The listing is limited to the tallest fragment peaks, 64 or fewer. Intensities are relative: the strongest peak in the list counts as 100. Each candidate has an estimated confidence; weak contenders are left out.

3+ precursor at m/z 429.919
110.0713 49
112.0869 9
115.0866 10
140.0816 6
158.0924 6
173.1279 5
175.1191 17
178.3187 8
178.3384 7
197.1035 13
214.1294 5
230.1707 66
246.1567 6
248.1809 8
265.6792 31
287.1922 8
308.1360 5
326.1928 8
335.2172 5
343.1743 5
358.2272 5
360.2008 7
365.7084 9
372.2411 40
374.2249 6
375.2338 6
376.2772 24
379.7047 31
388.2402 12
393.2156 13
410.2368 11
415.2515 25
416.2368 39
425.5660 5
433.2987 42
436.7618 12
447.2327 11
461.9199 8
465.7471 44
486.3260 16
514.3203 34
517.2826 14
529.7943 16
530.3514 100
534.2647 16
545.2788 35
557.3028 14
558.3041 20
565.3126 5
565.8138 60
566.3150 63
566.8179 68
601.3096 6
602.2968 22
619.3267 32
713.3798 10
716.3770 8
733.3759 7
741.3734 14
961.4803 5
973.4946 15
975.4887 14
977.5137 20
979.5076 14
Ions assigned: 376.2772 y1 +K[TMT6plex], 433.2987 y2 +G, 530.3514 y3 +P, 265.6792 y3++, 372.2411 y5++ +GR, 436.7618 y6++ +E, 287.1922 b1 +[TMT6plex]-G, 416.2368 b2 +E, 545.2788 b3 +E, 602.2968 b4 +G, 379.7047 b5++ +R, 335.2172 y4-NH3++, 741.3734 b5-NH3, 388.2402 a2, 517.2826 a3, 343.1743 int(EGR), 112.0869 immonium R-NH3, 230.1707 cleaved tag
Top hit: [TMT6plex]-GEEGRPGK[TMT6plex]
Est. probability: 0.99
Alternative assignments: none
Modified residues: a TMT 6/10/11-plex tag on the N-terminus and a TMT 6/10/11-plex tag on K8
Calculated mass: 1286.7348 Da
Matched intensity: 41%
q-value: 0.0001
Protein: Chromodomain-helicase-DNA-binding protein 4 (CHD4, Q14839)
Observed mass: 1286.735 Da
Residues the ladder does not order: none

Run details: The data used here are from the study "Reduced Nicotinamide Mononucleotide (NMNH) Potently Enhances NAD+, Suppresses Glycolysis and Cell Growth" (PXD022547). Species: Homo sapiens. Recorded for this sample: material: cultured cells. Cleavage enzyme: trypsin. Instrument: Orbitrap Fusion Lumos (fragmentation by HCD).